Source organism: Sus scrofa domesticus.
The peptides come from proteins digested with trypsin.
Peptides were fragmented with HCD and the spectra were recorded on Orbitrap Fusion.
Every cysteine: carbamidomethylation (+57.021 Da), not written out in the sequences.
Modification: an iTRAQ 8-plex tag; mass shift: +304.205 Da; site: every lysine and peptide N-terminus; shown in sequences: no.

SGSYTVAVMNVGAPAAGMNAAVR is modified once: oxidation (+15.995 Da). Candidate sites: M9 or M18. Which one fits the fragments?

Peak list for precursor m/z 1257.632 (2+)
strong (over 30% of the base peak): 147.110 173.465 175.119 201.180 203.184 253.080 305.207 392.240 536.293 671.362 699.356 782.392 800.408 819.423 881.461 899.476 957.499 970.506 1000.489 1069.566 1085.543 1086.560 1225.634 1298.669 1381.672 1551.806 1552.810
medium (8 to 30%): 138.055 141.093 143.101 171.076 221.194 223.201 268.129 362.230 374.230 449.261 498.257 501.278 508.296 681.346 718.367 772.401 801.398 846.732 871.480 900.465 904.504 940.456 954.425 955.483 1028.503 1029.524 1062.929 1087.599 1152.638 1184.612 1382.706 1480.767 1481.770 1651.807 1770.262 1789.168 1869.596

The site turns out to be M9: SGSYTVAVM(ox)NVGAPAAGMNAAVR. Ion(s) y10 at 957.499, y12 at 1085.543 and y14 at 1298.669: match for M9, no match for M18.

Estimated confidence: 0.99
Ions assigned: 175.119 [y1], 718.367 [y7], 957.499 [y10], 1028.503 [y11], 1085.543 [y12], 1184.612 [y13], 1298.669 [y14], 392.240 [b1], 449.261 [b2], 536.293 [b3], 699.356 [b4], 800.408 [b5], 899.476 [b6], 970.506 [b7], 1069.566 [b8], 940.456 [y10-NH3], 1480.767 [y16-CH4SO], 681.346 [b4-H2O], 782.392 [b5-H2O], 881.461 [b6-H2O], 508.296 [a3], 671.362 [a4], 871.480 [a6], 1225.634 [precursor-CH4SO++], 305.207 [whole tag], 1481.770 [y16-CH4SO isotope]